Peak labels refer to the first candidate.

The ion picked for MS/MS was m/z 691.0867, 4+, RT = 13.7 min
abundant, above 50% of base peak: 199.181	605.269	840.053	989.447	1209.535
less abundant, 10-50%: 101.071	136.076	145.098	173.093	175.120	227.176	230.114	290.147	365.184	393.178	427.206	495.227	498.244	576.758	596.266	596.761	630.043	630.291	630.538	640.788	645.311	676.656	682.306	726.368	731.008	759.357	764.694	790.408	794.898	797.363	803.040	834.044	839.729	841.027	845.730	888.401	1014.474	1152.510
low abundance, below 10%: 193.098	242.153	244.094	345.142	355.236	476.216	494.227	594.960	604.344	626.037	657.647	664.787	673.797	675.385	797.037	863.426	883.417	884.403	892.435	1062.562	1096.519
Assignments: 175.12 -> y1 +R, 290.15 -> y2 +D, 604.34 -> y5 +SKV, 675.39 -> y6 +A, 790.41 -> y7 +D, 1062.56 -> y10 +SGK, 726.37 -> y15++, 794.90 -> y16++ +H, 863.43 -> y17++ +H, 594.96 -> y18+++ +G, 657.65 -> y20+++ +GM, 1014.47 -> y21++ +G, 676.66 -> y21+++, 731.01 -> y22+++ +Y, 764.69 -> y23+++ +T, 803.04 -> y24+++ +D, 845.73 -> y25+++ +Q, 883.42 -> y26+++ +I, 227.18 -> b2 +II, 355.24 -> b3 +Q, 596.27 -> b18+++, 199.18 -> a2, 345.14 -> internal-QDT, 101.07 -> immonium Q, 136.08 -> immonium Y
Matches:
* IIQDTYGGMGHHGGGAFSGKDASKVDR | 99%
Monoisotopic mass: 2760.3038 Da; Share of listed intensity explained: 33%; Cleavages seen: 18 of 26; Species: Nitratidesulfovibrio vulgaris; Measured neutral mass: 2760.318 Da
Likely co-fragmented peptide: TAGYTENFAHDR (2+), giving 173.09 -> b2, 230.11 -> b3, 393.18 -> b4, 427.21 -> y3, 494.23 -> b5, 498.24 -> y4, 645.31 -> y5, 759.36 -> y6, 888.40 -> y7, 989.45 -> y8, 1152.51 -> y9, 1209.54 -> y10

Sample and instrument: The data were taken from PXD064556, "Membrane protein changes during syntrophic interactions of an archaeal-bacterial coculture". Species listed for the study: Nitratidesulfovibrio vulgaris str. Hildenborough and Methanococcus maripaludis S2. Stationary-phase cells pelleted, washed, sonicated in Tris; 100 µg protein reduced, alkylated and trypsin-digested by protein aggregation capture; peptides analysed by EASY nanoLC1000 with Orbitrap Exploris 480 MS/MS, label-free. Experimental condition: material: whole cells; medium: CCMA medium, anaerobic, 37 °C; time: stationary phase. Proteins were cut into peptides with trypsin. How were the spectra acquired? On Orbitrap Exploris 480, using HCD.